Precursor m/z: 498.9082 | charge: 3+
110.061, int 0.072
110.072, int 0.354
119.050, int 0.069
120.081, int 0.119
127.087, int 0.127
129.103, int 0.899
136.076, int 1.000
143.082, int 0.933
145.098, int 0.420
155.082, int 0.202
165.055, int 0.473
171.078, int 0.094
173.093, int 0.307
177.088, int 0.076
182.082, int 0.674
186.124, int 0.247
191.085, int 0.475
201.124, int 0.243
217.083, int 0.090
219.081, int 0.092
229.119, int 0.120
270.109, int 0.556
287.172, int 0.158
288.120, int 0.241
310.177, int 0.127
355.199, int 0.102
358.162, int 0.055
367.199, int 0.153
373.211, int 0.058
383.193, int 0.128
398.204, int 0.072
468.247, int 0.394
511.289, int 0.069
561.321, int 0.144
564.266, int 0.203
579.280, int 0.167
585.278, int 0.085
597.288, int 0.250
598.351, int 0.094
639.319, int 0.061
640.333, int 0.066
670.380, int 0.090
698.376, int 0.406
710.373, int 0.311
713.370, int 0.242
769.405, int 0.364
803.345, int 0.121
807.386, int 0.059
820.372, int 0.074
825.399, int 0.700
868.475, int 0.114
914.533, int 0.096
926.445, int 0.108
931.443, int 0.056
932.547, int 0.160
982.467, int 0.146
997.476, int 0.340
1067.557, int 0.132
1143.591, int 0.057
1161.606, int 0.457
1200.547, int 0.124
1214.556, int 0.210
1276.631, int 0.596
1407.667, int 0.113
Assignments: 182.082 -> y1 +Y | 564.266 -> y5 | 1161.606 -> y10 | 1276.631 -> y11 +D | 1407.667 -> y12 +M | 219.081 -> b2 +SM | 803.345 -> b7 | 931.443 -> b8 +K | 1200.547 -> b11 +PGD | 1143.591 -> y10-H2O | 191.085 -> a2 | 270.109 -> internal PGD | 383.193 -> internal PGDL | 398.204 -> internal KPGD | 136.076 -> immonium Y
Call: SMDQRGQKPGDLY, 99%
Formula: C62H99N19O22S
Theoretical neutral mass: 1493.6933 Da
Share of listed intensity explained: 31%
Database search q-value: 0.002
From protein: R3H domain-containing protein 2 (R3HDM2, Q9Y2K5)
Organism: Homo sapiens
Observed mass: 1493.703 Da
Stretches of unproven order: Q4-Q7, P9-D11

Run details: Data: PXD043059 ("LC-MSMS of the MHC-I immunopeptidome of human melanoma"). Species sampled: Homo sapiens. Experimental condition: extract: MHC class I immunoprecipitated peptides. Proteolytic digestion was not part of the sample preparation. Run on orbitrap.